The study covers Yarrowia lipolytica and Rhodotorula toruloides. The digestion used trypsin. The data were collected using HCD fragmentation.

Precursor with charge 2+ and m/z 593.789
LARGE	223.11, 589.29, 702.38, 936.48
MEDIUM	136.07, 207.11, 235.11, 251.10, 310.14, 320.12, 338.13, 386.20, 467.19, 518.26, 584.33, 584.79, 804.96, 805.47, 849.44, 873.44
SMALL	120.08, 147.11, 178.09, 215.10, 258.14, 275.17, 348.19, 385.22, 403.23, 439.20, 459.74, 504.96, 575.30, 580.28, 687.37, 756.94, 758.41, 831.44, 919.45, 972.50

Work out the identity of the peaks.
y1 = 147.11, y2 = 275.17, y3 = 403.23, y4 = 518.26, y5 = 589.29, y6 = 702.38, y7 = 849.44, y8 = 936.48, b2 = 251.10, b3 = 338.13, y2-NH3 = 258.14, y3-H2O = 385.22, y3-NH3 = 386.20, y8-NH3 = 919.45, y8-H2O^2 = 459.74, b3-H2O = 320.12, b4-H2O = 467.19, b5-H2O = 580.28, a2 = 223.11, a3 = 310.14, precursor-H2O^2 = 584.79, internal-SF-CO = 207.11, internal-SF = 235.11, internal-SFL = 348.19, imm. F = 120.08, imm. Y = 136.07

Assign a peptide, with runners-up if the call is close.
SYSFLADQQK
Probability: 99%

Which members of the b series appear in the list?
b2 and b3.

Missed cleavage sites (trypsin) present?
The peptide contains none.

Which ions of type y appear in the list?
y1, y2, y3, y4, y5, y6, y7 and y8.